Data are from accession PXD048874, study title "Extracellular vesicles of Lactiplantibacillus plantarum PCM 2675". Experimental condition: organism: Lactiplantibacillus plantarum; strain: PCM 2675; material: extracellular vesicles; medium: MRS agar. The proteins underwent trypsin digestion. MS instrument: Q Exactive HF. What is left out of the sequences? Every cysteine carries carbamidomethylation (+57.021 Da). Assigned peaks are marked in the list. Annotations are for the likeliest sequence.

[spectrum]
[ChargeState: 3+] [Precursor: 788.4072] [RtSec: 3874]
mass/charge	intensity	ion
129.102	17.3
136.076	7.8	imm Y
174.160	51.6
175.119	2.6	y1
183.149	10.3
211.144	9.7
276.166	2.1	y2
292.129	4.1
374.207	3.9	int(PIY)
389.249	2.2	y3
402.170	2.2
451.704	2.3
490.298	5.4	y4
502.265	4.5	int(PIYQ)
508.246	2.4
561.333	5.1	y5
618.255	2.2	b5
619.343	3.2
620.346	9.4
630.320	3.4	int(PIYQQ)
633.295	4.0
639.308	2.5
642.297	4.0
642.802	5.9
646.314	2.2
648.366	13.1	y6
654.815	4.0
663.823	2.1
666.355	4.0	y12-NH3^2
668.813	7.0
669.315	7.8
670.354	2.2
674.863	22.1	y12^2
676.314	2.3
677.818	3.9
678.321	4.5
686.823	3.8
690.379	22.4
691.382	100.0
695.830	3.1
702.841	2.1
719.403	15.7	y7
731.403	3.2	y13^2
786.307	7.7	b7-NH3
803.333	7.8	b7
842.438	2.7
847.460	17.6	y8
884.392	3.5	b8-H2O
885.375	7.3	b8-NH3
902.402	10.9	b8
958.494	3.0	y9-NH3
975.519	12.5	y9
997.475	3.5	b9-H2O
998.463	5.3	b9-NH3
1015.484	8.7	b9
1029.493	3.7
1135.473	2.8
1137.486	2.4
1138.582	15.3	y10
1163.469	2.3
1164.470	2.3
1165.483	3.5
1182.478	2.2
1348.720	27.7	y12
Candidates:
1. QLM[Oxidation]NDQGVIPIYQQASATLTR [99%]
PTMs: oxidation on M3; Chemical formula: C101H167N29O34S; Calculated monoisotopic mass: 2362.1951 Da; Error: +2.0 ppm; Intensity explained: 42%; Backbone bonds with an ion: 14 of 20; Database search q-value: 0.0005; Precursor neutral mass: 2362.200 Da